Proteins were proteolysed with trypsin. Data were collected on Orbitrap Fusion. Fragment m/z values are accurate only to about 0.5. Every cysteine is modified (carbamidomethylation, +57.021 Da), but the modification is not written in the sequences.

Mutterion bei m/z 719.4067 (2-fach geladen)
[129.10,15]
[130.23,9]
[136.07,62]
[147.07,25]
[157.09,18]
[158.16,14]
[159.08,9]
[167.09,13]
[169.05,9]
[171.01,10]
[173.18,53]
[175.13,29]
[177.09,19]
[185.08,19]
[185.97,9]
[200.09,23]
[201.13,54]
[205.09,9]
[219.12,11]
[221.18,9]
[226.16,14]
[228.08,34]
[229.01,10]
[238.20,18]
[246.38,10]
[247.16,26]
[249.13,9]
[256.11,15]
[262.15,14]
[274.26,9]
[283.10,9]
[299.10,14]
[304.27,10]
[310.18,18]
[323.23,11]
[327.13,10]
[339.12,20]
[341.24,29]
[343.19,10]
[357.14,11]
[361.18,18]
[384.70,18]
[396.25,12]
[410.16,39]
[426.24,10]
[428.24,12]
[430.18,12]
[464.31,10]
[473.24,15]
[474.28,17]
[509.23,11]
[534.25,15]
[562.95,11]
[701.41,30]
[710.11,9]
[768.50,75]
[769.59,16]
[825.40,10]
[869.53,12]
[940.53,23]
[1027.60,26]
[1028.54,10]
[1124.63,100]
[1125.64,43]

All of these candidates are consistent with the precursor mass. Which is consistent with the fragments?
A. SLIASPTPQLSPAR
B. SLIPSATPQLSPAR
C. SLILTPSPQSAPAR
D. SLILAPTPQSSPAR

Option B: SLIPSATPQLSPAR.

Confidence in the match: very high, 99%
Identified fragments: {"1124.63": "y11", "768.50": "y7", "201.13": "b2", "173.18": "a2", "1125.64": "y11 iso1", "228.08": "y2-H2O", "175.13": "y1", "1027.60": "y10", "940.53": "y9", "157.09": "y1-H2O", "384.70": "y7++", "769.59": "y7 iso1", "869.53": "y8", "430.18": "y4", "562.95": "y11++", "343.19": "y3", "1028.54": "y10 iso1"}